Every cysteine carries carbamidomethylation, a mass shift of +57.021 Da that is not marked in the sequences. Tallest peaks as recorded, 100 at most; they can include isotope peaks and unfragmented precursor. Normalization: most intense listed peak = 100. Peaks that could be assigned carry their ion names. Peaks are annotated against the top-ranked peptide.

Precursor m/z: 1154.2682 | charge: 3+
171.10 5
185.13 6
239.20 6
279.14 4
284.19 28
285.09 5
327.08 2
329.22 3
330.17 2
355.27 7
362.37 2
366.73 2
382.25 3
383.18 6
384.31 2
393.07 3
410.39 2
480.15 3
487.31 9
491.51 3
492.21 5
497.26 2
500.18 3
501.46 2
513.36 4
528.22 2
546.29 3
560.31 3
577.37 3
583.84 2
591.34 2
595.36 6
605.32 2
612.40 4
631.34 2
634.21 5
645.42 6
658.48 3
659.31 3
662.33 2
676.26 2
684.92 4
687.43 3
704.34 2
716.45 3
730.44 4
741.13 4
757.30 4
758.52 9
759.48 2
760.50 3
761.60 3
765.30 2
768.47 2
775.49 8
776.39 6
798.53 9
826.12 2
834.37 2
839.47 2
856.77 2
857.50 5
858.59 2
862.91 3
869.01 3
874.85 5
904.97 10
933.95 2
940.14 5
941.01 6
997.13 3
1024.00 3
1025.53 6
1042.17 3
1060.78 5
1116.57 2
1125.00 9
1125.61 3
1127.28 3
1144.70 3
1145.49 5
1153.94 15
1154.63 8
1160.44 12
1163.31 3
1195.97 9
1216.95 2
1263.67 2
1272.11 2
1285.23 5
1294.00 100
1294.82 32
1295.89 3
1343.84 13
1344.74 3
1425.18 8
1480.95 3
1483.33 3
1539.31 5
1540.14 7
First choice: no confident match

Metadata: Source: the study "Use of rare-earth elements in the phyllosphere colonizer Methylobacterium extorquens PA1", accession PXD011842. Organism(s): Methylorubrum extorquens PA1. Conditions of this sample: strain: PA1; material: bacterial cells. Digest: trypsin. MS2 spectra: HCD, acquired on Orbitrap Fusion. The fragment scans are low resolution (about ±0.5 m/z).